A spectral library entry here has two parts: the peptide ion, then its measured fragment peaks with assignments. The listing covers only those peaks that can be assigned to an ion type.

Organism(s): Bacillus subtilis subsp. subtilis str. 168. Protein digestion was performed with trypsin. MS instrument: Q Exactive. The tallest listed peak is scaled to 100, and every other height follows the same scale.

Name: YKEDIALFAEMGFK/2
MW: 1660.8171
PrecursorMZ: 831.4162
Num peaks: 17
102.056 11 immonium E
120.081 38 immonium F
129.102 100 y_1-H2O
130.087 6 y_1-NH3
136.076 27 immonium Y
147.113 17 y_1
292.166 17 b_2
300.156 5 internal DIA
421.208 9 b_3
482.244 6 y_4
536.239 5 b_4
582.287 19 b_10-NH3^2+
829.390 12 y_7
942.476 9 y_8
1013.515 24 y_9
1241.629 10 y_11
1370.681 18 y_12
Match probability: 99%

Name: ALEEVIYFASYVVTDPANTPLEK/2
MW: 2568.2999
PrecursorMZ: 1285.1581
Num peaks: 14
185.128 8 b_2
259.091 8 internal EE
276.156 8 y_2
358.161 12 internal EEV
443.210 13 b_4
486.291 41 y_4
542.279 37 b_5
587.337 6 y_5
655.369 13 b_6
869.473 100 y_8
965.507 8 b_8
984.497 14 y_9
1184.609 28 y_11
1604.819 6 y_15
Match probability: 99%